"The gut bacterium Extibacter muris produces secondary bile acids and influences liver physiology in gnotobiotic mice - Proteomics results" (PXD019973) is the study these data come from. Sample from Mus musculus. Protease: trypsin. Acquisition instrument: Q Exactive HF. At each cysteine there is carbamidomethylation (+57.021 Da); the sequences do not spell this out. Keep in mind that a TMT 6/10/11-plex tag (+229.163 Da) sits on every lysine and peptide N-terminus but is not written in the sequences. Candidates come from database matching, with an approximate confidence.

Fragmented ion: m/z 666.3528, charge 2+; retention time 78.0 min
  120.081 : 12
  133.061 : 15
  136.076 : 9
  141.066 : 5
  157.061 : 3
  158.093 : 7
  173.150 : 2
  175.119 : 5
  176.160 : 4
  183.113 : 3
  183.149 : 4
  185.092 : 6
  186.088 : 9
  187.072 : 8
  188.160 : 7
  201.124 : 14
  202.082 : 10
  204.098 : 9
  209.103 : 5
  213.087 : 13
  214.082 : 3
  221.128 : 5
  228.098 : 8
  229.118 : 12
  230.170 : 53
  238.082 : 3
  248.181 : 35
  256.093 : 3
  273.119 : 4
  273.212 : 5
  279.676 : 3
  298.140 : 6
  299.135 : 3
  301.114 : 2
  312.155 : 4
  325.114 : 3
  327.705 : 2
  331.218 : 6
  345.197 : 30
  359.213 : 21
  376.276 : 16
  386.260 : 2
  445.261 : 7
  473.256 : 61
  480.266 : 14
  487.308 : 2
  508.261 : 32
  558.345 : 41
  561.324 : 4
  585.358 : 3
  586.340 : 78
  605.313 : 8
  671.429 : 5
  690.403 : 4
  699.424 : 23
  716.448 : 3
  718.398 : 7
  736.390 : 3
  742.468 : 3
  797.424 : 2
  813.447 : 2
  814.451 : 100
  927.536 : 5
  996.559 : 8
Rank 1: ENIIDLSNAN
Chance of being right: 99%
Modifications: only the fixed ones | Formula: C53[13C]4H95N14[15N]O21 | Calculated monoisotopic mass: 1330.6931 Da | Matched intensity: 63% | Cleavages seen: 8 of 9 | Precursor neutral mass: 1330.691 Da | Residues the ladder does not order: S7-N8
Identified fragments: 133.061 (y1); 183.113 (internal LS-H2O); 186.088 (y2-H2O); 187.072 (y2-NH3); 201.124 (internal LS); 202.082 (internal SN); 204.098 (y2); 229.118 (internal ID); 230.170 (tag ion); 273.119 (internal SNA); 301.114 (y3-NH3); 331.218 (a1); 359.213 (b1); 445.261 (a2); 473.256 (b2); 558.345 (a3); 586.340 (b3); 671.429 (a4); 699.424 (b4); 797.424 (b5-NH3); 814.451 (b5); 927.536 (b6); 996.559 (b7-H2O)